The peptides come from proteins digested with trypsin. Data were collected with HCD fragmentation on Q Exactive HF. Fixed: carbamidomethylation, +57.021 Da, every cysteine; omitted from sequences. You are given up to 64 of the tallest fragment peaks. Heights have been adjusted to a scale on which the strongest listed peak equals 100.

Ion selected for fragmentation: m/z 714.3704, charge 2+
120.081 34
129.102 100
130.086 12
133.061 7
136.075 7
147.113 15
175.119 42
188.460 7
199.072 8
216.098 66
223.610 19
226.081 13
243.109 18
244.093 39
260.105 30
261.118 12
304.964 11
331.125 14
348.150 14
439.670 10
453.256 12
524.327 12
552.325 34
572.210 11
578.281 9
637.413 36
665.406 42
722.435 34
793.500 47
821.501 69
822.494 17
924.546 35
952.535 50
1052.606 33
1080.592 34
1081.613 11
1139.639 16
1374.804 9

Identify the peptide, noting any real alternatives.
RAPQVIGVMQSQN
Estimated confidence: 99%

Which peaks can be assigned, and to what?
y_1 (133.061); y_2-H2O (243.109); y_2-NH3 (244.093); y_2 (261.118); y_3-NH3 (331.125); y_3 (348.150); b_4 (453.256); a_5 (524.327); b_5 (552.325); a_6 (637.413); b_6 (665.406); b_7 (722.435); a_8 (793.500); b_8 (821.501); a_9 (924.546); b_9 (952.535); a_10 (1052.606); b_10 (1080.592)

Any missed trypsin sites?
1; cleavage was missed after R1.

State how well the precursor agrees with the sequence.
Referenced to the computed m/z of 714.3748, the error is -6.2 ppm.

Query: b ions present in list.
b4, b5, b6, b7, b8, b9 and b10.